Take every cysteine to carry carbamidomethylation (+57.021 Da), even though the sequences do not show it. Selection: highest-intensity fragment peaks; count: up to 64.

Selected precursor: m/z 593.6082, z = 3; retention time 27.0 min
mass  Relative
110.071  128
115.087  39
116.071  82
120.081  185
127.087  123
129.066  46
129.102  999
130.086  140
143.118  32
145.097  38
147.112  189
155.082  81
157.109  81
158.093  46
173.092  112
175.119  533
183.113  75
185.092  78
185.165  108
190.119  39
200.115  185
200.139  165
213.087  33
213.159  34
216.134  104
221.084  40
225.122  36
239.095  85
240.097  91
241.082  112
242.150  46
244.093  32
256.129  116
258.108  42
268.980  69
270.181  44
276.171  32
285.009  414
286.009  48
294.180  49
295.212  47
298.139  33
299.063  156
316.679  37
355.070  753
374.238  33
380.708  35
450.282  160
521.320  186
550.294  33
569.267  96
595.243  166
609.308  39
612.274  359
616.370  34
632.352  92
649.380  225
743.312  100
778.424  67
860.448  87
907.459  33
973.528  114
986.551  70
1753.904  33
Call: [Carbamyl]-RPAEDMEEEQAFKR
Confidence: 85%
Modifications: carbamylation on the N-terminus | Theoretical neutral mass: 1777.8053 Da | Precursor error: -1.4 ppm | Explained intensity: 32% | Bonds covered: 9 of 13 | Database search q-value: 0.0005 | From protein: Heterogeneous nuclear ribonucleoprotein K (HNRNPK, P61978) | Protein's organism: Homo sapiens | Observed mass: 1777.803 Da
Fragment matches: 175.119 y1; 612.274 b5; 649.380 y5; 521.320 y4; 120.081 imm F; 200.115 b1; 595.243 b5-NH3; 450.282 y3; 743.312 b6; 632.352 y5-NH3; 157.109 y1-H2O; 778.424 y6; 158.093 y1-NH3; 316.679 y5-NH3 2+; 380.708 y6-H2O 2+; 298.139 internal-PAE; 907.459 y7

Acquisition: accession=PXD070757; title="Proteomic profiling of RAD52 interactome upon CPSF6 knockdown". Sample source (organism): Homo sapiens. Experimental condition: strain: HEK293T; material: cells; genotype: control shRNA; extract: anti-FLAG immunoprecipitation. The protease here was trypsin. Tandem mass spectra were obtained on Q Exactive by means of HCD fragmentation.